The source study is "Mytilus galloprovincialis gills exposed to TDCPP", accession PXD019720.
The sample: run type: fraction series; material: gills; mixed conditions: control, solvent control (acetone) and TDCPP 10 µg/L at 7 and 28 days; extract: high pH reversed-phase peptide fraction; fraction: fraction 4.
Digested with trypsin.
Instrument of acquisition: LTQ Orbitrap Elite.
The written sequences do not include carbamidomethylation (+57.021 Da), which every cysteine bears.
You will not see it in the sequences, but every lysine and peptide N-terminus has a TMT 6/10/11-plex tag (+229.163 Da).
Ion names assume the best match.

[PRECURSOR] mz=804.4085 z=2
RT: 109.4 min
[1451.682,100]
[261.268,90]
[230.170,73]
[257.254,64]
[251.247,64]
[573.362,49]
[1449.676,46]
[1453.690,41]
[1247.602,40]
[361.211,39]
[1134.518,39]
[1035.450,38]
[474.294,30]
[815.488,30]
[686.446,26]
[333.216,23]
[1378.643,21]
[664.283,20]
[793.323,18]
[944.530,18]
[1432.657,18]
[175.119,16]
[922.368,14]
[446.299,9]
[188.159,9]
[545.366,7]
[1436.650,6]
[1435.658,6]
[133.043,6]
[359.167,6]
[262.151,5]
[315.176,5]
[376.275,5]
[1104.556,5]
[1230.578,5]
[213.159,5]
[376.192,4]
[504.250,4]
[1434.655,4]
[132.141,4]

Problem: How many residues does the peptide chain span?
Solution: It contains 11 residues.

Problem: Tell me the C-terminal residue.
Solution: That is arginine (R).

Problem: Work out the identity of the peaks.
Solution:
133.04,imm. C(cam)
175.12,y1
213.16,LV internal
230.17,tag ion
262.15,y2
333.22,a1
359.17,y3-NH3
361.21,b1
376.19,y3
446.30,a2
474.29,b2
504.25,y4
545.37,a3
573.36,b3
664.28,y5
686.45,b4
793.32,y6
815.49,b5
922.37,y7
944.53,b6
1035.45,y8
1104.56,b7
1134.52,y9
1230.58,y10-NH3
1247.60,y10

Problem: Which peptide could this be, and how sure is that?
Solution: MLVIEECQNSR (prob. 0.99)

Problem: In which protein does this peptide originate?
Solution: T-complex protein 1 subunit epsilon (MGAL_10B076912, A0A8B6BGH3), residues 371 to 381.

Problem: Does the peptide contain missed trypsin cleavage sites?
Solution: No site was missed.

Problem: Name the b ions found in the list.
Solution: b1, b2, b3, b4, b5, b6 and b7.

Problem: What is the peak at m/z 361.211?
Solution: Ion: b1. m/z: 361.211. Corresponds to the first residue (M), charge 1+.